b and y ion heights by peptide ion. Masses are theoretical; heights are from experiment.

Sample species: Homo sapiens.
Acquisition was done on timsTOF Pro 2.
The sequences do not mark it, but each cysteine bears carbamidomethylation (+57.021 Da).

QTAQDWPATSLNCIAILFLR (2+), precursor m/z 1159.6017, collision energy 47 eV
429.209 39 b4
435.271 85 y3
544.236 77 b5
548.355 35 y4
730.315 14 b6
732.477 100 y6
898.405 30 b8
1119.634 49 y9
1588.888 55 y14

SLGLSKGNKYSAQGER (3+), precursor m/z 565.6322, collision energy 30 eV
201.123 69 b2
258.145 24 b3
304.162 39 y2
361.183 45 y3
489.242 19 y4
524.793 9 b10(2+)
555.270 41 y10(2+)
560.279 21 y5
568.309 21 b11(2+)
619.318 49 y11(2+)
643.377 23 b7
647.311 100 y6
662.834 41 y12(2+)
747.887 20 y14(2+)
810.374 71 y7
885.515 21 b9
938.469 19 y8
1109.533 46 y10

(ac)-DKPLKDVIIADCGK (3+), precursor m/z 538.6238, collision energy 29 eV
364.165 53 y3
438.236 38 y8(2+)
479.192 63 y4
496.277 25 b4
550.229 100 y5
559.797 54 y10(2+)
663.313 86 y6
664.866 75 y12(2+)
734.379 33 b13(2+)
776.397 14 y7
875.466 33 y8
990.492 58 y9
1118.587 75 y10